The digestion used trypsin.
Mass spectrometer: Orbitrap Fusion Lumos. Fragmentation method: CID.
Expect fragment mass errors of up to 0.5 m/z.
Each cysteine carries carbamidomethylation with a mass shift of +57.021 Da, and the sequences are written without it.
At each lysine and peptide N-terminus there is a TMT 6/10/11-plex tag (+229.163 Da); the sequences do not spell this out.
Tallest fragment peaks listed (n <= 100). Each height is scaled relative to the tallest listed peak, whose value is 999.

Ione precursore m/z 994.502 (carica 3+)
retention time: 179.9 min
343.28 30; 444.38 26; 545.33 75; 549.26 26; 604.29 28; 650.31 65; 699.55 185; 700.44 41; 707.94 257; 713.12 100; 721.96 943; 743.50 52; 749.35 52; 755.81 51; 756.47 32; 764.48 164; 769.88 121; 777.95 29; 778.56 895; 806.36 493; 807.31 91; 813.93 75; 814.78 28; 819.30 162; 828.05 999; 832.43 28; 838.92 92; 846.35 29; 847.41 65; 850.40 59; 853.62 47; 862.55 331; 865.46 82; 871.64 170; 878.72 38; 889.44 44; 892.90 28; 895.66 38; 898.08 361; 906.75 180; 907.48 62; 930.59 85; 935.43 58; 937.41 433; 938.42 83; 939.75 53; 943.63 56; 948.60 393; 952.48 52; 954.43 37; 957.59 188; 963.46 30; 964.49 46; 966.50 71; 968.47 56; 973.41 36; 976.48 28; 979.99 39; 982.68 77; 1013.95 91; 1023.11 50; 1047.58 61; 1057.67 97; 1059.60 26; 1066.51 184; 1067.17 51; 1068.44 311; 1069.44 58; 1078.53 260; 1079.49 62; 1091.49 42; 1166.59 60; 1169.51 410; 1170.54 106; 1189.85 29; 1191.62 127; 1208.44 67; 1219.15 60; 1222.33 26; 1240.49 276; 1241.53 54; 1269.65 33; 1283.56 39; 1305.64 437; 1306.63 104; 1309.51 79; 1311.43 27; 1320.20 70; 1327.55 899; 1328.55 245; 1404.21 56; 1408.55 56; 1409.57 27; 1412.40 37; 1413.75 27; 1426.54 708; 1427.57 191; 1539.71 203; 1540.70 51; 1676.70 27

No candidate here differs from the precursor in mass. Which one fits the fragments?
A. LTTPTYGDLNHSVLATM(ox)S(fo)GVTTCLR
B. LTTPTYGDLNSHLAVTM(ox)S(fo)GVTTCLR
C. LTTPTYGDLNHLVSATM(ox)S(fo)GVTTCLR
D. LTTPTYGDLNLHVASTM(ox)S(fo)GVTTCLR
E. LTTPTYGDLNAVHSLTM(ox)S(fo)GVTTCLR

Selected: C, LTTPTYGDLNHLVSATM(ox)S(fo)GVTTCLR. Matched ions (b and y): 32 for A, 26 for B, 34 for C, 30 for D and 28 for E.

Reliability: 90%
Matched peaks:
y4 549.26
y5 650.31
y6 749.35
y7 806.36
y9 1068.44
y10 1169.51
y11 1240.49
y12 1327.55
y13 1426.54
y14 1539.71
y15 1676.70
y15(2+) 838.92
y17(2+) 952.48
y22(2+) 1219.15
y23(2+) 1269.65
y24(2+) 1320.20
b1 343.28
b2 444.38
b3 545.33
b5 743.50
b7 963.46
b8 1078.53
b9 1191.62
b10 1305.64
b11(2+) 721.96
b12(2+) 778.56
b13(2+) 828.05
b14(2+) 871.64
b15(2+) 906.75
b16(2+) 957.59
b20(2+) 1166.59
b24(2+) 1404.21
y12-H2O 1309.51
b14-H2O(2+) 862.55
b15-H2O(2+) 898.08
b16-H2O(2+) 948.60
y7 13C 807.31
y9 13C 1069.44
y11 13C 1241.53
b10 13C 1306.63
y12 13C 1328.55
y13 13C 1427.57
y14 13C 1540.70